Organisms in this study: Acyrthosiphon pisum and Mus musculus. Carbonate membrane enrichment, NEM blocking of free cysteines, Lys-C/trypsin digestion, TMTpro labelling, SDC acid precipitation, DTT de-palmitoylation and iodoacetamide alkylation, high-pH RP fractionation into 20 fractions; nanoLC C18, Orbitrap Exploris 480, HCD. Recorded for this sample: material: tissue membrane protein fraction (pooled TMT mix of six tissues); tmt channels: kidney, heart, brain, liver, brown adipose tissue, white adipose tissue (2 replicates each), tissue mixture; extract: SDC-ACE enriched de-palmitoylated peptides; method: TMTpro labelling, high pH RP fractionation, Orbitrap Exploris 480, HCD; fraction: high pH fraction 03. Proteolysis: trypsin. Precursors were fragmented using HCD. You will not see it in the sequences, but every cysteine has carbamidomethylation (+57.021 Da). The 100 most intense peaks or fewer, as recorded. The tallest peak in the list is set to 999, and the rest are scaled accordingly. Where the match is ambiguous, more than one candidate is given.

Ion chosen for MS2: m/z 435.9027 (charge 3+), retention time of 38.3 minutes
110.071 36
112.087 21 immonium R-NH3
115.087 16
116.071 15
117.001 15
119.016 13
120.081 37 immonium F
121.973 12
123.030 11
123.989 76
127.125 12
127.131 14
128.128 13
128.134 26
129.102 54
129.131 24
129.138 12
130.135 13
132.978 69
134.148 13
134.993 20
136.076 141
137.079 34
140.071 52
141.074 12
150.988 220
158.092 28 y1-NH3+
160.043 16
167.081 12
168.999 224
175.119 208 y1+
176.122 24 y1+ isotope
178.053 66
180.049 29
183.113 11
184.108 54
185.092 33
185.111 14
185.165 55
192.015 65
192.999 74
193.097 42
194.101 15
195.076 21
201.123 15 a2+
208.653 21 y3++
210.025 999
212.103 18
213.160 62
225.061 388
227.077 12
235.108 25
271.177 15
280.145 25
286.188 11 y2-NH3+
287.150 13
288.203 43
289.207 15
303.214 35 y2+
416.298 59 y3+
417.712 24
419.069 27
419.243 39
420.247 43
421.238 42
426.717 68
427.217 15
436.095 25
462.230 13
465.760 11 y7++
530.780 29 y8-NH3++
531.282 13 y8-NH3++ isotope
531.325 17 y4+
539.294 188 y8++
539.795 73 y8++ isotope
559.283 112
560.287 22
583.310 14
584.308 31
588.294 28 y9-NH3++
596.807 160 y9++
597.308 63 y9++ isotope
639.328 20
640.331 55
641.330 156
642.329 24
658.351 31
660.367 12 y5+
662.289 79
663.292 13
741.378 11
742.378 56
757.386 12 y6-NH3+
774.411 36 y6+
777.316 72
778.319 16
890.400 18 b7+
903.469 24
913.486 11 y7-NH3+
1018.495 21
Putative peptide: IDFRNEDIKR
Estimated confidence: 99%
Mods: none
Cleavages seen: 9 of 9
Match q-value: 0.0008
Precursor neutral mass: 1304.686 Da